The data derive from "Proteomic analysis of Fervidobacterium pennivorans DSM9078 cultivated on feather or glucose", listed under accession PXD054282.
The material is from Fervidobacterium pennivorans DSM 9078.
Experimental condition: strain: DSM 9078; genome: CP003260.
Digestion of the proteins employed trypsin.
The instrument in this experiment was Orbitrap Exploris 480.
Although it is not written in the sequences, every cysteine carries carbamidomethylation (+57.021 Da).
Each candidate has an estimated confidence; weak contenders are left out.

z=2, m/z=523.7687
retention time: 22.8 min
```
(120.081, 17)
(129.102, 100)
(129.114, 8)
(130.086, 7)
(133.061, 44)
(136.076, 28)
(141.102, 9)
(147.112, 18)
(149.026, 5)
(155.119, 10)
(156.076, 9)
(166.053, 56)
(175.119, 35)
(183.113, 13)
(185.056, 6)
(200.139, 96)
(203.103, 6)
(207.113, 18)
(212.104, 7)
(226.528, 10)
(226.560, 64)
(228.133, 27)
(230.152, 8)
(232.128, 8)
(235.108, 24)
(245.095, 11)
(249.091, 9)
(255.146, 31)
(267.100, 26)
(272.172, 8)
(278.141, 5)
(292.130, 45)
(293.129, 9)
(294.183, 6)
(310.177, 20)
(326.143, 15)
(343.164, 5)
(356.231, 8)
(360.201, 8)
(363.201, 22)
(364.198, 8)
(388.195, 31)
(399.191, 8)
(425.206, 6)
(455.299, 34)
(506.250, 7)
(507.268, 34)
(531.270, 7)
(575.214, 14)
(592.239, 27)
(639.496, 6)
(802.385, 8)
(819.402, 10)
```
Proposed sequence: NIKVPNNTM(ox) (prob. 99%)
Modified residues: oxidation on M9 | Elemental formula: C43H75N13O15S | Mass error: +0.2 ppm | Explained intensity: 32% | From protein: Indolepyruvate oxidoreductase subunit IorA (Ferpe_0303, H9UAA1) | Residues: 355-363 | Peptide ends: one end was not made by the enzyme
Fragment matches:
y(1)	166.053
a(2)	200.139
y(2)-CH4SO	203.103
b(2)	228.133
y(2)-H2O	249.091
y(2)	267.100
internal-PNN	326.143
b(3)	356.231
b(4)	455.299
y(5)-NH3	575.214
y(5)	592.239
y(7)-NH3	802.385
y(7)	819.402